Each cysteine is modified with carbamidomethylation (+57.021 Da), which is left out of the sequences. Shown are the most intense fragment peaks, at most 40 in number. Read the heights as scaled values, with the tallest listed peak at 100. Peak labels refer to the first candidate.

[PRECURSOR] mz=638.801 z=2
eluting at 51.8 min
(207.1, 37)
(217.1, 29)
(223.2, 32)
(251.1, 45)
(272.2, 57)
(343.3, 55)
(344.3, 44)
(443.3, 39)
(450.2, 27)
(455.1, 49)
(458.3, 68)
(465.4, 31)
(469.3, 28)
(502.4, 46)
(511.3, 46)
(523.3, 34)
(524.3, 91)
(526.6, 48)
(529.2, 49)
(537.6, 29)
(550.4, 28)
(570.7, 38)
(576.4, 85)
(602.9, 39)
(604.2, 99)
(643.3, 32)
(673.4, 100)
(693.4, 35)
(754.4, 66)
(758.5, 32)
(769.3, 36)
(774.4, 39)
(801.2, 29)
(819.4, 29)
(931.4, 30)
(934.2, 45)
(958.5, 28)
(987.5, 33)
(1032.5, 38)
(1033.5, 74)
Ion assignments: 272.2 is y2; 343.3 is y3; 458.3 is y4; 529.2 is y5; 673.4 is y7; 931.4 is y9; 1032.5 is y10; 604.2 is b5; 819.4 is b8; 643.3 is b6-H2O; 801.2 is b8-H2O; 987.5 is b10-H2O; 217.1 is a2
Best match: MLTEEGSADAPR (0.99)
Chemical formula: C51H85N15O21S | Calculated mass: 1275.5765 Da | Matched intensity: 36% | Cleavages seen: 7 of 11 | Measured neutral mass: 1275.587 Da | Residues whose order the peaks leave open: M1-L2, G6-S7, P11-R12

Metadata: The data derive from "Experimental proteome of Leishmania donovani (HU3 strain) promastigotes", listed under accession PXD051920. In terms of species, the sample is from Leishmania donovani. Deep proteome profiling of Leishmania donovani HU3 promastigotes used for proteogenomic re-annotation of the genome, including new protein-coding genes, N-terminal extensions and post-translational modifications. A single cultured sample was digested by different procedures (S-Trap or in-gel, trypsin or chymotrypsin) and analysed by LC-MS/MS; there are no experimental groups. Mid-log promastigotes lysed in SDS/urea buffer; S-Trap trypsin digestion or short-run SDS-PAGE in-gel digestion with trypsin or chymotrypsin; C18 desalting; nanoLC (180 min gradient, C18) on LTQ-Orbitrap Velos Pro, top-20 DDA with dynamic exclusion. The sample: strain: HU3; material: promastigote cells; time: mid-logarithmic growth phase; medium: RPMI with 10% fetal bovine serum and hemin. Proteins were digested with trypsin. Spectrometer: LTQ Orbitrap Velos. Expect fragment mass errors of up to 0.5 m/z.